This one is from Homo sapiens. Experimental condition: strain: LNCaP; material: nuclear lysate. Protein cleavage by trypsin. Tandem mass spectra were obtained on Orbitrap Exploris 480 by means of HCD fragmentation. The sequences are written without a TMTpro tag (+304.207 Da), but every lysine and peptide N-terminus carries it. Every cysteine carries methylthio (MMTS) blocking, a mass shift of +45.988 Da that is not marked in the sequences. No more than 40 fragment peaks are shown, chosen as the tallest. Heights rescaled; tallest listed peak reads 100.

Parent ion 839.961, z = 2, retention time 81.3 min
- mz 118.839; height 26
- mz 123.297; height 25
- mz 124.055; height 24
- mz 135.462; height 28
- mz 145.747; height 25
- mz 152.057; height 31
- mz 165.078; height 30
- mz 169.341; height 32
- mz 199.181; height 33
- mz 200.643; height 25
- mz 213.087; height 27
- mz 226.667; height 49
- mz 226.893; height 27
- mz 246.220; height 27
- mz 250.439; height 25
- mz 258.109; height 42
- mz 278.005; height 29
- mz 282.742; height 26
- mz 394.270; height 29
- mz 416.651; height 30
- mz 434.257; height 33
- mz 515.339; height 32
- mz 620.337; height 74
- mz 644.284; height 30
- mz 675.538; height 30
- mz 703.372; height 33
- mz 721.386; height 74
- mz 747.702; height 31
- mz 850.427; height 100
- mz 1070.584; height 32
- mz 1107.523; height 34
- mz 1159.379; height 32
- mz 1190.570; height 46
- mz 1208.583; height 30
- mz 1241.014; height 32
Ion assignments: {"434.26": "b1", "620.34": "b2", "703.37": "b3-H2O", "721.39": "b3", "850.43": "b4", "1107.52": "b6", "1190.57": "b7-H2O", "1208.58": "b7"}
ID: EWTEQETLLLL - secure, 99%
Formula: C71[13C]7H124N14[15N]2O24
Calculated mass: 1677.9150 Da
Intensity explained: 34%
Cleavages seen: 6 of 10
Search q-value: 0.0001
Precursor neutral mass: 1677.907 Da